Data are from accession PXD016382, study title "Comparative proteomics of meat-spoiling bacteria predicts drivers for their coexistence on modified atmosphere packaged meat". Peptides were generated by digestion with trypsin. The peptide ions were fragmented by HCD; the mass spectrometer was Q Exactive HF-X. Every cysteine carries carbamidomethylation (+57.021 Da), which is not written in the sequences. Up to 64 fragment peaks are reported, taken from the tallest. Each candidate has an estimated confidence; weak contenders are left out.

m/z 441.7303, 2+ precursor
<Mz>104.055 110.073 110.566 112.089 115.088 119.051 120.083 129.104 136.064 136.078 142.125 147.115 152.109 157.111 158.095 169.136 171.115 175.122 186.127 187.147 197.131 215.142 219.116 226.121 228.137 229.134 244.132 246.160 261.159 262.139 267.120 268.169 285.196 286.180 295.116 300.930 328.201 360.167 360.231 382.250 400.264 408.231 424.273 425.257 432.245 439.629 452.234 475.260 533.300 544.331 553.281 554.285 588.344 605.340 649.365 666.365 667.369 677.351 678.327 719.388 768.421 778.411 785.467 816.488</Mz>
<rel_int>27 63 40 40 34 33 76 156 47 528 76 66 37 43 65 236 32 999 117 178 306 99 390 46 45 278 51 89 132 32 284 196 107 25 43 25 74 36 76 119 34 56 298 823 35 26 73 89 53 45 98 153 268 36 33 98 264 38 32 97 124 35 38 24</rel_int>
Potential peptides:
#1 YMIDVNK 99%
Mods: none; Calculated mass: 881.4317 Da; Precursor mass error: +16.3 ppm; Share of listed intensity explained: 23%; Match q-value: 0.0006; Protein's organism: Brochothrix thermosphacta; Measured neutral mass: 881.446 Da; Order taken from the database: none
Labelled peaks: 104.055 [M immonium], 129.104 [y1-18], 136.078 [Y immonium], 147.115 [y1], 244.132 [y2-17], 261.159 [y2], 267.120 [a2], 295.116 [b2], 360.167 [internal MID], 360.231 [y3], 475.260 [y4], 588.344 [y5], 719.388 [y6]